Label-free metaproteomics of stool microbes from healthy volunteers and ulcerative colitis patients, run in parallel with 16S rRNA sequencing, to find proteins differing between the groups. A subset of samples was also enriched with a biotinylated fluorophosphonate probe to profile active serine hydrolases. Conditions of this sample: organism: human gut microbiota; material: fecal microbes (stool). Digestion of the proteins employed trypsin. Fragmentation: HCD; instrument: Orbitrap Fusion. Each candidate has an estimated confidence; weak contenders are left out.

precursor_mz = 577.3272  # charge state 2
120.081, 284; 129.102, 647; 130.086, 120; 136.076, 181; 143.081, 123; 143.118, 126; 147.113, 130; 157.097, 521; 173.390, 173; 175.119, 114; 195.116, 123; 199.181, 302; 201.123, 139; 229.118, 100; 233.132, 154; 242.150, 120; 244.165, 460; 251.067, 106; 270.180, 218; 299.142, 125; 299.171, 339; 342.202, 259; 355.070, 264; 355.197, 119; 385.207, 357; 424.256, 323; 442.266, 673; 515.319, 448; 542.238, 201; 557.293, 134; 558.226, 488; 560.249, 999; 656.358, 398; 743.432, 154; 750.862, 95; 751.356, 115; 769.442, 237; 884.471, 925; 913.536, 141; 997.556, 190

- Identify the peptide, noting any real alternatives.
  - [Carbamyl]-LIDIVDPTPK - 90%

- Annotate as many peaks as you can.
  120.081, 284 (unassigned); 129.102, 647 (a(1)); 130.086, 120 (y(1)-17); 136.076, 181 (unassigned); 143.081, 123 (unassigned); 143.118, 126 (unassigned); 147.113, 130 (y(1)); 157.097, 521 (b(1)); 173.390, 173 (unassigned); 175.119, 114 (unassigned); 195.116, 123 (unassigned); 199.181, 302 (unassigned); 201.123, 139 (int ID-28); 229.118, 100 (int ID); 233.132, 154 (unassigned); 242.150, 120 (unassigned); 244.165, 460 (y(2)); 251.067, 106 (unassigned); 270.180, 218 (b(2)); 299.142, 125 (unassigned); 299.171, 339 (unassigned); 342.202, 259 (int IDI); 355.070, 264 (unassigned); 355.197, 119 (unassigned); 385.207, 357 (b(3)); 424.256, 323 (y(4)-18); 442.266, 673 (y(4)); 515.319, 448 (unassigned); 542.238, 201 (unassigned); 557.293, 134 (y(5)); 558.226, 488 (unassigned); 560.249, 999 (unassigned); 656.358, 398 (y(6)); 743.432, 154 (unassigned); 750.862, 95 (unassigned); 751.356, 115 (unassigned); 769.442, 237 (y(7)); 884.471, 925 (y(8)); 913.536, 141 (unassigned); 997.556, 190 (y(9))

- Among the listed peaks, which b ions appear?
  b1, b2 and b3.

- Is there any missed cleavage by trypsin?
  Count: 0.

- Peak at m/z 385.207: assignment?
  m/z: 385.207 | Ion: b(3) | Description: the first 3 residues (LID), charge 1+